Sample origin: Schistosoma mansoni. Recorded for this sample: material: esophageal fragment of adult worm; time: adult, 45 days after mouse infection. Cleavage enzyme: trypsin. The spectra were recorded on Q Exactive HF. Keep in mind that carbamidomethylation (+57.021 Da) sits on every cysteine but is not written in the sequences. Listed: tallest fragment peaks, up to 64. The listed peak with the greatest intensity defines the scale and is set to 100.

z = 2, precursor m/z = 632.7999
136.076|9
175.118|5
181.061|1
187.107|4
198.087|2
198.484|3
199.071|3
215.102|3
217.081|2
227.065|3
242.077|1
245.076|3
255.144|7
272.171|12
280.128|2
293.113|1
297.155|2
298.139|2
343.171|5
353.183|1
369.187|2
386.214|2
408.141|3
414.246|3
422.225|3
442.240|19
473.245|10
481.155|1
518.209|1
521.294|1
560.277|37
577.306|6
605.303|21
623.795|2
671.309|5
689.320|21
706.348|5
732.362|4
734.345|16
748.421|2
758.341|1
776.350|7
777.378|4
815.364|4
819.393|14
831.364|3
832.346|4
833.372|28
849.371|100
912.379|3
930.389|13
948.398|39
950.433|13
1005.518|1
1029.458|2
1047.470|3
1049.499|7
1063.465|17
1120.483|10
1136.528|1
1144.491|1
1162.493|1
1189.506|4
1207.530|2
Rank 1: QSVMSSENNLR (90%)
Mods: none
Monoisotopic mass: 1263.5877 Da
Explained intensity: 11%
Cleavages seen: 6 of 10
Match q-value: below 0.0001
Measured neutral mass: 1263.585 Da
Ion assignments:
* 175.118 = y1
* 198.087 = b2-H2O
* 199.071 = b2-NH3
* 297.155 = b3-H2O
* 298.139 = b3-NH3
* 623.795 = precursor-H2O++
* 732.362 = y6
* 819.393 = y7
* 950.433 = y8
* 1049.499 = y9
* 1136.528 = y10
Probable second peptide in the scan: RGEVYEDVDGSESSNPR, charge 3, m/z 632.61; its peaks: y2 272.171, b3 343.171, y3 386.214, b4 442.240, y4 473.245, y5 560.277, b5 605.303, y6 689.320, b6 734.345, y7 776.350, y8 833.372, b7 849.371, y9 948.398, y10 1047.470, b9 1063.465, b10 1120.483, y11 1162.493